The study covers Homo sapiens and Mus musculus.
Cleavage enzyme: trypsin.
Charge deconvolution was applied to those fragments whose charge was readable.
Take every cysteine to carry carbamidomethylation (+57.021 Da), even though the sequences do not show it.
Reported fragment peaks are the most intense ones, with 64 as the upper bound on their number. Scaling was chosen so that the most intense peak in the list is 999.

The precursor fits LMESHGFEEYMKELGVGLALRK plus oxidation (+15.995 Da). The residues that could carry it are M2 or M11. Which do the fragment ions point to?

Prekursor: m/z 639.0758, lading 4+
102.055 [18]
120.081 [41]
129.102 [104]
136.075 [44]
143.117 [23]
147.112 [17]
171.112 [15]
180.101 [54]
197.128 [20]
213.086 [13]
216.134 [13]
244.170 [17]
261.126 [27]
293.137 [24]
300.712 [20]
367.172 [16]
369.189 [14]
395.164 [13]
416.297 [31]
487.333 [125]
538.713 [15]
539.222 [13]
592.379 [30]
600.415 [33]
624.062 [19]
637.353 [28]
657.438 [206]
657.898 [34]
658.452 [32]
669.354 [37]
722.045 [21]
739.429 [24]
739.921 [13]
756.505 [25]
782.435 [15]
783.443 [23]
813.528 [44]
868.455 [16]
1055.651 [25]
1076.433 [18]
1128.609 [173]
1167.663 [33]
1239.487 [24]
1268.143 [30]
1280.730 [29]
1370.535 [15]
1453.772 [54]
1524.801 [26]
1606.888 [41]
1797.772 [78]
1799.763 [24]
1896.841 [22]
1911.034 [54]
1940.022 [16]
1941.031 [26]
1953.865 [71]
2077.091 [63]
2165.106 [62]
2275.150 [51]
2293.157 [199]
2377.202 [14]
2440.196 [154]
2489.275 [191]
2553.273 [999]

M2 accounts for y14 at 1606.888, y18 at 2077.091 and y20 at 2293.157, which M11 cannot do. Site: M2. Peptide: LM(ox)ESHGFEEYMKELGVGLALRK.

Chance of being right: 99%
Fragment ions:
2553.273: parent
657.438: y6
2293.157: y20
2440.196: y21
487.333: y4
129.102: y1-H2O
1797.772: b15
1953.865: b17
2077.091: y18
2275.150: y20-H2O
136.075: imm. Y
813.528: y8
120.081: imm. F
1606.888: y14
657.898: y12++
600.415: y5
416.297: y3
592.379: y11++
261.126: b2
1941.031: y17 isotope
756.505: y7
1055.651: y10
739.429: y13++
1239.487: b10
143.117: internal LG-CO
1896.841: b16
722.045: y19+++
300.712: y5++
197.128: b2-CH4SO
1076.433: b9
102.055: imm. E
147.112: y1
244.170: y4++
1940.022: y17
171.112: internal LG
1370.535: b11